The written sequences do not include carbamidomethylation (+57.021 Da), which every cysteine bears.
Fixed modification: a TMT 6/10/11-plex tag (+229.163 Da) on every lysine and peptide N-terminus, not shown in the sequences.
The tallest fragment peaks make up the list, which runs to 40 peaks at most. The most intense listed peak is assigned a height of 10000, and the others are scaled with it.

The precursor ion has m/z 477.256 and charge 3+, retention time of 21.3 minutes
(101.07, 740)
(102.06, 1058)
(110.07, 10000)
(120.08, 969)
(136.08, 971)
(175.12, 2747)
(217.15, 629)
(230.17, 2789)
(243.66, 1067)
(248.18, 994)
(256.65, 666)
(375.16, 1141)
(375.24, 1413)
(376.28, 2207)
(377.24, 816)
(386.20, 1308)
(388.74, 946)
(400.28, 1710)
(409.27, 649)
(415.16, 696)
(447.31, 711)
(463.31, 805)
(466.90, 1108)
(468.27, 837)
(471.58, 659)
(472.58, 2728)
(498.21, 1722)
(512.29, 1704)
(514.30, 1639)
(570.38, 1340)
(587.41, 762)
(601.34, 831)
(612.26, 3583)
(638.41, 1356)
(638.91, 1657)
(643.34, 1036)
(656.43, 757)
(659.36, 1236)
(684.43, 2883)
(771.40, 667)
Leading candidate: FHEQFHSLR
Confidence in the match: very strong, 99%
Modifications: only the fixed ones
Formula: C63[13C]4H97N18[15N]O16
Theoretical neutral mass: 1428.7465 Da
Bonds covered: 7 of 8
Measured neutral mass: 1428.746 Da
Order not shown by the fragments: S7-L8
Fragment matches:
mz,ion
101.07,Imm-Q
102.06,Imm-E
110.07,Imm-H
120.08,Imm-F
175.12,y1
230.17,tag ion
256.65,y4²⁺
375.24,y3
377.24,b1
386.20,b4²⁺
471.58,precursor-NH3³⁺
512.29,y4
514.30,b2
643.34,b3
659.36,y5
771.40,b4
Likely interfering peptide: LGLGNHNYCR (3+), giving b2 400.28, y3 498.21, b4 570.38, y4 612.26, b5 684.43

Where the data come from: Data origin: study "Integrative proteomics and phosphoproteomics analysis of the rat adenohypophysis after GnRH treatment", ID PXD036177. In terms of species, the sample is from Rattus norvegicus. Protease used: trypsin. MS2 spectra: HCD, acquired on Q Exactive HF.